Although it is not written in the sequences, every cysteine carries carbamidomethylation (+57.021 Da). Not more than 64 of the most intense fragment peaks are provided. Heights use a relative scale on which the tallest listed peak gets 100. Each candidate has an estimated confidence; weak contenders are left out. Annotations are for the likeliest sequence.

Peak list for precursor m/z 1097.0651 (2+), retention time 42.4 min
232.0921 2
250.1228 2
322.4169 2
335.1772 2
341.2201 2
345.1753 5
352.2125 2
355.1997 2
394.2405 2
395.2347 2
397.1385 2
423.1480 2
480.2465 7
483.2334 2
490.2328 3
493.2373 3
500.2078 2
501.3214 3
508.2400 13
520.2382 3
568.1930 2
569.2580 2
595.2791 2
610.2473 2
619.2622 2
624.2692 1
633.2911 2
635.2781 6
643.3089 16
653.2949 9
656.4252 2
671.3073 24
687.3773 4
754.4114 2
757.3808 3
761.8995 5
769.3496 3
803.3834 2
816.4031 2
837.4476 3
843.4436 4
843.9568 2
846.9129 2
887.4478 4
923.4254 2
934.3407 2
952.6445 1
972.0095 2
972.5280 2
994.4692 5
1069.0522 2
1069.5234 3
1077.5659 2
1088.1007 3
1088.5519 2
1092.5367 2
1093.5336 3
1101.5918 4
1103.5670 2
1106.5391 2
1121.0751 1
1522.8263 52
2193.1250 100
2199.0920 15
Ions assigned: int. SSG = 232.09; int. SSGL = 345.18; a5 = 480.25; b5-H2O = 490.23; y5 = 501.32; b5 = 508.24; a6 = 643.31; b6-H2O = 653.29; b6 = 671.31; y7 = 687.38; y17(2+) = 843.44; y9 = 887.45; y20(2+) = 972.01; prec-NH3(2+) = 1088.55; b11 = 1092.54; y11 = 1101.59; y16 = 1522.83; prec = 2193.13
Best candidate: YSSGLYPPGAVTLAEGEAAALR
ID confidence: highly likely
PTMs: none; Elemental formula: C98H153N25O32; Theoretical neutral mass: 2192.1113 Da; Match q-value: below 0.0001; Source protein: Cyclopropane fatty acid synthase-like protein (CCNA_02684, A0A0H3CCT6); Residues: 85-106; Organism: Caulobacter vibrioides; Order taken from the database: Y1-S2, S3-L5, P7-V11, T12-L13, A14-E15, G16-E17, A18-R22

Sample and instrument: The origin of the sample is Caulobacter vibrioides NA1000. Recorded for this sample: strain: NA1000; material: whole cells. Digestion was done with trypsin. The experiment used timsTOF Pro as its mass spectrometer.